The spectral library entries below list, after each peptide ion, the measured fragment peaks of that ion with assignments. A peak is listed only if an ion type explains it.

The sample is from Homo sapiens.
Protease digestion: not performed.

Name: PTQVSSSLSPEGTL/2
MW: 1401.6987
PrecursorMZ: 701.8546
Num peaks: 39
131.081 7 int. GT-CO
132.101 7 y1
159.077 14 int. GT
171.113 8 a2
181.097 4 b2-H2O
185.092 10 int. SP
187.108 4 int. VS
199.108 19 b2
215.139 10 y2-H2O
227.103 28 int. PE
228.134 7 int. QV
230.114 6 int. TQ
233.149 13 y2
272.160 21 y3-H2O
284.124 30 int. PEG
290.170 7 y3
299.172 4 a3
309.157 17 b3-H2O
314.134 12 int. SPE
327.165 32 b3
385.172 25 int. PEGT
398.241 10 a4
401.206 7 y4-H2O
426.236 34 b4
496.241 9 b5-NH3
498.257 62 y5-H2O
513.268 19 b5
516.267 100 y5
582.290 13 b6-H2O
585.289 16 y6-H2O
600.302 9 b6
603.299 46 y6
669.318 13 b7-H2O
687.333 12 b7
782.408 14 b8-H2O
800.417 13 b8
869.436 33 b9-H2O
887.448 33 b9
1113.550 10 b11
Assignment confidence: confident, 99%

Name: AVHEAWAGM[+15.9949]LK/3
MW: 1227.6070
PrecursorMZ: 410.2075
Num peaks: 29
129.102 15 y1-H2O
130.086 5 y1-NH3
143.118 16 a2
147.113 11 y1
153.102 14 b2-H2O
159.092 70 immonium W
171.112 4 b2
242.185 3 y2-H2O
260.196 23 y2
276.101 10 int. AGM[+15.9949]
290.160 6 b3-H2O
308.171 18 b3
320.135 12 int. HEA-H2O
338.145 8 int. HEA
343.235 4 y3-CH4SO
347.669 10 b6++
352.674 6 y6-NH3++
400.256 37 y4-CH4SO
407.234 7 y3
437.214 36 b4
464.255 80 y4
471.292 66 y5-CH4SO
480.258 6 a5
508.251 47 b5
529.759 3 y9++
535.292 100 y5
579.290 4 y10++
666.334 54 a6
694.327 11 b6
Assignment confidence: confident, 99%